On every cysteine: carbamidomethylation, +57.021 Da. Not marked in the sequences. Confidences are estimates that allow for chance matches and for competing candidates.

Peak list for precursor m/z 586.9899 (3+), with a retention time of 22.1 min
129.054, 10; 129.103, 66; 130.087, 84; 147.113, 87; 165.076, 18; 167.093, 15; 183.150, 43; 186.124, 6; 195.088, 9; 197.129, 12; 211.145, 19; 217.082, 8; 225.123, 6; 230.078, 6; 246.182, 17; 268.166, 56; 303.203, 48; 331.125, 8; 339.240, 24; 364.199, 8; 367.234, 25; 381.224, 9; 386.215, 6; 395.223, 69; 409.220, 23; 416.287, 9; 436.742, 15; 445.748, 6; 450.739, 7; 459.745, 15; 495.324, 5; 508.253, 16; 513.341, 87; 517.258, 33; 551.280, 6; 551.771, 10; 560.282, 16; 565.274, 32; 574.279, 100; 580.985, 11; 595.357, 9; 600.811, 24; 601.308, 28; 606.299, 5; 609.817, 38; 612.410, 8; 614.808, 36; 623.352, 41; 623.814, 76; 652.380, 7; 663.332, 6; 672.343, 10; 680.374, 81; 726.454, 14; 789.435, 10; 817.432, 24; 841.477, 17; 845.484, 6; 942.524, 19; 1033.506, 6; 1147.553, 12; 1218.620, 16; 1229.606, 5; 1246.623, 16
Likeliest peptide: [Gln->pyro-Glu]-QIRIEGHTDNVPIGVK
Match confidence: secure, 99%
Next best: none close
Chemical formula: C77H127N23O24 | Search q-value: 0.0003 | Organism: Nitrospira moscoviensis | Measured neutral mass: 1757.948 Da | Residues whose order the peaks leave open: Q1-I2, I4-E5
Peak labels: 129.10 [y_1-H2O+], 130.09 [y_1-NH3+], 147.11 [y_1+], 167.09 [internal GH-CO], 183.15 [internal PI-CO], 195.09 [internal GH], 197.13 [a_2+], 211.15 [internal PI], 217.08 [internal TD], 225.12 [b_2+], 230.08 [internal DN], 246.18 [y_2+], 268.17 [internal PIG], 303.20 [y_3+], 331.13 [internal TDN], 364.20 [b_3-NH3+], 367.23 [internal VPIG], 381.22 [b_3+], 409.22 [b_7++], 416.29 [y_4+], 450.74 [b_8-H2O++], 459.75 [b_8++], 508.25 [b_9-H2O++], 513.34 [y_5+], 517.26 [b_9++], 565.27 [b_10-H2O++], 574.28 [b_10++], 580.99 [parent-H2O+++], 595.36 [a_5+], 612.41 [y_6+], 614.81 [b_11-H2O++], 623.35 [b_5+], 623.81 [b_11++], 652.38 [a_6+], 663.33 [b_12-H2O++], 672.34 [b_12++], 680.37 [b_6+], 726.45 [y_7+], 789.44 [a_7+], 817.43 [b_7+], 841.48 [y_8+], 942.52 [y_9+], 1033.51 [b_9+], 1147.55 [b_10+], 1218.62 [a_11+], 1246.62 [b_11+]

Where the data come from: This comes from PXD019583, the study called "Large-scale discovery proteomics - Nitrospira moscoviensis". Source organism: Nitrospira moscoviensis. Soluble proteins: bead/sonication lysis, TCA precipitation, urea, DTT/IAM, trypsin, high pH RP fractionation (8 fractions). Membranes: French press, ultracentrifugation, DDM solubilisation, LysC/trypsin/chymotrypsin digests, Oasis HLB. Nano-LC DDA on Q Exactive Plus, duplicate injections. Conditions of this sample: strain: M-1; genome: NZ_CP011801.1; material: cells; medium: NOB mineral salts medium with nitrite; setting: membrane bioreactor, steady state; extract: membrane protein fraction (DDM solubilised). Digest: trypsin.